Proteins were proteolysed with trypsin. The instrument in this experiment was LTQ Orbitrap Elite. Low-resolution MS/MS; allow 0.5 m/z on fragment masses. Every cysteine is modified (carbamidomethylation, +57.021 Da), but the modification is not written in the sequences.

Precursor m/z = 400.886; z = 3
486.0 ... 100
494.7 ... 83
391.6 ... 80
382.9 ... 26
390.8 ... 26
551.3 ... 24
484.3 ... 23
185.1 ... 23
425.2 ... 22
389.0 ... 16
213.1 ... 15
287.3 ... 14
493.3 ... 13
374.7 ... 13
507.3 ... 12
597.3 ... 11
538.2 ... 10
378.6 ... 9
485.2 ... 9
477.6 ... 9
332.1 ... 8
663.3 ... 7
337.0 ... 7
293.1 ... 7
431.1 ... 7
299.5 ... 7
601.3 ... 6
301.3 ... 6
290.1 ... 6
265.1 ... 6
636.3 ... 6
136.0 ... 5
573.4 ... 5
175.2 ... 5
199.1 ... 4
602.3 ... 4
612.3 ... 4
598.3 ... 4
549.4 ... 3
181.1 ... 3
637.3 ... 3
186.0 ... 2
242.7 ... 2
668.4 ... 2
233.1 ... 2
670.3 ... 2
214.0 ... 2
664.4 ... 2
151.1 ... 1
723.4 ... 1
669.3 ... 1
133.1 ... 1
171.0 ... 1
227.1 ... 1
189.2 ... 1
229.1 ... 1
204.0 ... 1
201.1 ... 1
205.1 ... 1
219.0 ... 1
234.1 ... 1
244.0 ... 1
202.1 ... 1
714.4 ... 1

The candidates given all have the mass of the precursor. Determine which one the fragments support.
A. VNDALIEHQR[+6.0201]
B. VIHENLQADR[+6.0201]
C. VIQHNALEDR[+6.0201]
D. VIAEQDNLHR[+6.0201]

C, peptide VIQHNALEDR[+6.0201]. Series b and y, matched ions: 4 for A, 5 for B, 11 for C and 5 for D.

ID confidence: 0.99
Interpreted peaks: {"181.1": "y1", "185.1": "a2", "213.1": "b2", "332.1": "b6(2+)", "389.0": "b7(2+)", "425.2": "y3", "486.0": "y8-H2O(2+) or y8-NH3(2+)", "494.7": "y8(2+)", "538.2": "y4", "551.3": "y9(2+)", "663.3": "b6", "664.4": "b6 M+1"}